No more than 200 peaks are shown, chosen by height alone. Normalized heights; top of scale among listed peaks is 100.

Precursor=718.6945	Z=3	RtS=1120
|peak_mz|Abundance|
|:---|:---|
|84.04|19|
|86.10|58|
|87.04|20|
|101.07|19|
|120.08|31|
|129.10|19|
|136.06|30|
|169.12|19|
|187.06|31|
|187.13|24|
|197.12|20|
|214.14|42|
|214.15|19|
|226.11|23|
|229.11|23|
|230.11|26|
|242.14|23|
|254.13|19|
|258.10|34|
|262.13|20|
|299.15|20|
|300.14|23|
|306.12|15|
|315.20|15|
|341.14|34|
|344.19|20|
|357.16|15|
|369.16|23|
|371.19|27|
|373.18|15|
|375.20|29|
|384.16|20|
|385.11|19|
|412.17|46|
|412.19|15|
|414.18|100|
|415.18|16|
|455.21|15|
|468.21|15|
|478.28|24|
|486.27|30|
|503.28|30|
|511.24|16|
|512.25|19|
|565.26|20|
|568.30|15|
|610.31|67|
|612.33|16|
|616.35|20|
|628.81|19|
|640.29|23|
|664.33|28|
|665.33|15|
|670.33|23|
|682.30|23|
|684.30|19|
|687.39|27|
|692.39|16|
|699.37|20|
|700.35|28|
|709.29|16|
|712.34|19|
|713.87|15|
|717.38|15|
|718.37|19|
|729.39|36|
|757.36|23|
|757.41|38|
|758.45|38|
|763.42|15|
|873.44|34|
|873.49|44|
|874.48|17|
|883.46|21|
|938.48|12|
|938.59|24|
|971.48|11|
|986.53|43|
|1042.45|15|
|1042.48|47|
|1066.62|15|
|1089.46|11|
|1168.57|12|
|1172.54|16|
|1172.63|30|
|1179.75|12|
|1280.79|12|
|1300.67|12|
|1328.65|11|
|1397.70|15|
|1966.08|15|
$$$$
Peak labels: y2 +DK = 262.13; y3 +I = 375.20; y4 +Q = 503.28; y5 +L = 616.35; y6 +A = 687.39; y6^2+ = 344.19; y7 +A = 758.45; y8 +D = 873.49; y9 +L = 986.53; y11 +DA = 1172.63; y12 +Q = 1300.67; y13 +P = 1397.70; b1 +[Carbamidomethyl]-A = 129.10; b2 +L = 242.14; b3 +G = 299.15; b4 +D = 414.18; b5 +P = 511.24; b6 +V = 610.31; b7 +F = 757.41; b11 = 1168.57; y3-H2O = 357.16; y4-NH3 = 486.27; y6-NH3 = 670.33; a1 = 101.07; a2 = 214.14; a7 = 729.39; imm(L/I) = 86.10; imm(F) = 120.08; b4 isotope = 415.18; y8 isotope = 874.48
Putative peptide: [Carbamidomethyl]-ALGDPVFPQDALDAALQIDK
Chance of being right: 0.70
Also possible: none of these (prob. 0.30)
Precursor neutral mass: 2153.062 Da

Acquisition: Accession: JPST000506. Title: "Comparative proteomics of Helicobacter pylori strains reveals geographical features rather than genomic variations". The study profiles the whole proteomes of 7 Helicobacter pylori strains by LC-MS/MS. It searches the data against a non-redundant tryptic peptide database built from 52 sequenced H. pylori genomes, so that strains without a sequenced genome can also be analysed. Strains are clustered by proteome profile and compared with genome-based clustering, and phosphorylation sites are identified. Recorded for this sample: organism: Helicobacter pylori. Proteolysis: trypsin. Fragment m/z values are accurate only to about 0.5.